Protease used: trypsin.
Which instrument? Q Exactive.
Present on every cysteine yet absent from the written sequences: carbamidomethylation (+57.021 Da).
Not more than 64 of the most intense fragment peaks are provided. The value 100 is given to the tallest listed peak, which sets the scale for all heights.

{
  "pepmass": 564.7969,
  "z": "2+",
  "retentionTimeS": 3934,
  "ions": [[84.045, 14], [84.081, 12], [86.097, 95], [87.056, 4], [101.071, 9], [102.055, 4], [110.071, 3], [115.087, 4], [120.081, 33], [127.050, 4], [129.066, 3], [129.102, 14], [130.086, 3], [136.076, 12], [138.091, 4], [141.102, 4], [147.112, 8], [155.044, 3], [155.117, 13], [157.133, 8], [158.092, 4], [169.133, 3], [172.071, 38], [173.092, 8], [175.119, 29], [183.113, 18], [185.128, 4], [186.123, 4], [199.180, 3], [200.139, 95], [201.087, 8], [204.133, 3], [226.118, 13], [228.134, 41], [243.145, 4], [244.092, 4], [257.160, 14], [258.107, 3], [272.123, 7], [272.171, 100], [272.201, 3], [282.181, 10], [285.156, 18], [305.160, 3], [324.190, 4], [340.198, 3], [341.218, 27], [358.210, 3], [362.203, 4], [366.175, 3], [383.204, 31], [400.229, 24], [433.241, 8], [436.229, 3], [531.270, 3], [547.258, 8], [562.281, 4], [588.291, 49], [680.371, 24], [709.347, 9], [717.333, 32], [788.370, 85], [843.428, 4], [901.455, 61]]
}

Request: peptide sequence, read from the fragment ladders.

The precursor, m/z 564.7969 with charge state 2+, has neutral mass 1127.579 Da.

y series, C-terminal end first, starting from the mass of water plus a proton (19.018):
y1 175.119: +156.101 = R
y3 400.229: +225.110 = a gap consistent with P + Q
y4 531.270: +131.041 = M
y5 588.291: +57.021 = G
y6 717.333: +129.042 = E
y7 788.370: +71.037 = A
y8 901.455: +113.085 = L/I
From the final y ion to the full peptide (MH+): 227.13 = a gap consistent with A + R, or L/I + N, or Q + V

In the b series, reading runs from the N-terminus and begins at a proton (1.007):
b2 228.134: +227.127 = a gap consistent with A + R, or L/I + N, or Q + V
b3 341.218: +113.084 = L/I

Reading, N- to C-terminus: [gap 227.127]LAEGM[gap 225.110]R (unresolved stretches are given as masses). L = Leu or Ile.

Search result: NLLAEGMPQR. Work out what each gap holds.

The gap of 227.127 is NL, calculated 227.127.
The gap of 225.110 is PQ, calculated 225.111.
Total: 1127.576 Da calculated, 1127.579 Da from the precursor.

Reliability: 0.99
What each peak is: 84.045 imm(E-H2O) | 86.097 imm(L/I) | 87.056 a1 | 101.071 imm(Q) | 102.055 imm(E) | 157.133 int(LA-CO) | 158.092 y1-NH3 | 173.092 int(AE-CO) | 175.119 y1 | 185.128 int(LA) | 200.139 a2 | 201.087 int(AE) | 226.118 int(PQ) | 228.134 b2 | 258.107 int(AEG) | 324.190 b3-NH3 | 341.218 b3 | 383.204 y3-NH3 | 400.229 y3 | 531.270 y4 | 588.291 y5 | 717.333 y6 | 788.370 y7 | 901.455 y8